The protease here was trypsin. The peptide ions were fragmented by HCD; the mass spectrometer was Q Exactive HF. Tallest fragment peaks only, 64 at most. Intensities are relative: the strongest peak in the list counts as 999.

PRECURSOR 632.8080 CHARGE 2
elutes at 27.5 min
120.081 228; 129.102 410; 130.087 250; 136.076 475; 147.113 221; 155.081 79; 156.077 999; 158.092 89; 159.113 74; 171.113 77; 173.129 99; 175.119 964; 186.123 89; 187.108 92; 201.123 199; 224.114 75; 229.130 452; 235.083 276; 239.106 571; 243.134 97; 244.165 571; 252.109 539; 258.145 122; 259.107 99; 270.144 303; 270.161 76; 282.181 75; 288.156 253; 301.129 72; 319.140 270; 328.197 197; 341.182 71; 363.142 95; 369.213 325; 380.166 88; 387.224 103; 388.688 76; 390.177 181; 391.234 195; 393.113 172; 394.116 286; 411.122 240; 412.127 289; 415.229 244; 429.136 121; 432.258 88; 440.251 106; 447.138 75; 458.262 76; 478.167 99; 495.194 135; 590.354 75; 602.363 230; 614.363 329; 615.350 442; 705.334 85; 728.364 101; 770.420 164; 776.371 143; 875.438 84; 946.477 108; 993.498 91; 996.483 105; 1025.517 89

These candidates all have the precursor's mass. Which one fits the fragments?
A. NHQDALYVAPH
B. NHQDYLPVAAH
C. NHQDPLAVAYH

Result: C, NHQDPLAVAYH. Matched b and y ion counts: 5 for A, 5 for B and 12 for C.

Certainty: 99%
Fragment matches: {"y1": 156.077, "b2": 252.109, "Y immonium": 136.076, "int(PLAVAY)": 615.350, "b2-NH3": 235.083, "y2": 319.140, "y3": 390.177, "y7": 770.420, "b7": 776.371, "b4": 495.194, "b9": 946.477, "y9-NH3": 996.483, "b4-NH3": 478.167, "b3-NH3": 363.142, "b3": 380.166, "b6": 705.334, "b8": 875.438, "b7++": 388.688, "int(PLA)": 282.181, "a2": 224.114, "y2-H2O": 301.129}